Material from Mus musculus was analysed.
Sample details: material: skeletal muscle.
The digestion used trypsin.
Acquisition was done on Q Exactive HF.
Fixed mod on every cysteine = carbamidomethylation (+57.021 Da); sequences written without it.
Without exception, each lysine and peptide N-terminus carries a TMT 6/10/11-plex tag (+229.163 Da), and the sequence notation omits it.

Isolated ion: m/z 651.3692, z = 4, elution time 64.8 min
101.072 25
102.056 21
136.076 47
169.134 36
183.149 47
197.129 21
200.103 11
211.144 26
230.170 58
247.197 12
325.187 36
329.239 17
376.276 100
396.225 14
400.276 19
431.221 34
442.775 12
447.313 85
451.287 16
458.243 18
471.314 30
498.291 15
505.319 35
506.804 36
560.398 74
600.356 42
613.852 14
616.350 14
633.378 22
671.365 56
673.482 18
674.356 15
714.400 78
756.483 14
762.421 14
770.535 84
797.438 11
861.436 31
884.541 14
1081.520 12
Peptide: VAAENM[+15.9949]YGVGEPVQAAPIIAK [very high]
Modified residues: oxidation on M6
Calculated monoisotopic mass: 2601.4242 Da
Mass error: +9.0 ppm
Bond coverage: 12 of 20
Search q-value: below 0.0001
Precursor neutral mass: 2601.448 Da
Interpreted peaks:
101.072 25 imm(Q)
102.056 21 imm(E)
136.076 47 imm(Y)
169.134 36 internal-PV-CO
183.149 47 internal-PI-CO
197.129 21 internal-PV
200.103 11 internal-QA
211.144 26 internal-PI
230.170 58 tag ion
247.197 12 ?
325.187 36 internal-PVQ
329.239 17 b_1
376.276 100 y_1
396.225 14 internal-PVQA
400.276 19 b_2
431.221 34 ?
442.775 12 ?
447.313 85 y_2
451.287 16 ?
458.243 18 ?
471.314 30 b_3
498.291 15 ?
505.319 35 ?
506.804 36 ?
560.398 74 y_3
600.356 42 b_4
613.852 14 ?
616.350 14 ?
633.378 22 ?
671.365 56 ?
673.482 18 y_4
674.356 15 ?
714.400 78 b_5
756.483 14 ?
762.421 14 ?
770.535 84 y_5
797.438 11 b_6-CH4SO
861.436 31 b_6
884.541 14 ?
1081.520 12 b_8